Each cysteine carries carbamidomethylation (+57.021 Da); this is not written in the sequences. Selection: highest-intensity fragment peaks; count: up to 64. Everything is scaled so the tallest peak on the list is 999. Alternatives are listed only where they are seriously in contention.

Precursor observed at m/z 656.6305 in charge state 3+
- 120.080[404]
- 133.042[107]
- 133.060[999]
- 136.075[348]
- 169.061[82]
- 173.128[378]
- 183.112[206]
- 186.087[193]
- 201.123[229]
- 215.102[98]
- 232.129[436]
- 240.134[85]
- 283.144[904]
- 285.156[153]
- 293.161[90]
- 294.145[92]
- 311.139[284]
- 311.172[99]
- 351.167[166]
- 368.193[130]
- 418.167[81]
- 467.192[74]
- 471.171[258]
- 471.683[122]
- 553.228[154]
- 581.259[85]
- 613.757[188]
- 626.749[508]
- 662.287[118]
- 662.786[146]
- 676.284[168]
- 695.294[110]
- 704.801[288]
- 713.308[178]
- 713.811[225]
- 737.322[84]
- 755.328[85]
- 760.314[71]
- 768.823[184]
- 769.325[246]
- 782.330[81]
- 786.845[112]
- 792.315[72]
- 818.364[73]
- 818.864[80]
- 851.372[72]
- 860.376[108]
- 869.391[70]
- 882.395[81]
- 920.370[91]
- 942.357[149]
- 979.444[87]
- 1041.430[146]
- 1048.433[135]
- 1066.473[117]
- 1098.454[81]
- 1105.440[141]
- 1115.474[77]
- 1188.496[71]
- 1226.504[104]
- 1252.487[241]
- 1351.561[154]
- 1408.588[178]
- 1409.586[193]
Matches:
1. FYCSPHQGAGM[+15.9949]VGQVTVN, probability 99%
PTMs: oxidation on M11 | Theoretical neutral mass: 1966.8666 Da | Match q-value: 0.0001 | Protein match: Plastocyanin, chloroplastic (PETE, P16002) | Location: 151-168 | Taxon: Pisum sativum | Measured neutral mass: 1966.870 Da
Matched peaks: 133.060 [y1 +N], 232.129 [y2 +V], 311.139 [b2 +FY], 471.171 [b3 +C], 792.315 [b6 +SPH], 920.370 [b7 +Q], 1048.433 [b9 +GA], 1105.440 [b10 +G], 553.228 [b10²⁺], 1252.487 [b11 +M[+15.9949]], 626.749 [b11²⁺], 1351.561 [b12 +V], 676.284 [b12²⁺], 1408.588 [b13 +G], 704.801 [b13²⁺], 768.823 [b14²⁺ +Q], 818.364 [b15²⁺ +V], 215.102 [y2-NH3], 1188.496 [b11-CH4SO], 760.314 [b14-NH3²⁺], 860.376 [b16-NH3²⁺], 283.144 [a2], 173.128 [internal VT-CO], 183.112 [internal VT-H2O], 186.087 [internal QG], 201.123 [internal VT], 285.156 [internal VGQ], 120.080 [immonium F], 133.042 [immonium C(cam)], 136.075 [immonium Y], 769.325 [b14²⁺+i], 818.864 [b15²⁺+i], 1409.586 [b13+i]

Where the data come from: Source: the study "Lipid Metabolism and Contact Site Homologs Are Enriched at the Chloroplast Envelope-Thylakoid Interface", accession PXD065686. The sample is from Lathyrus oleraceus. Protease used: trypsin. Instrument: Orbitrap Eclipse.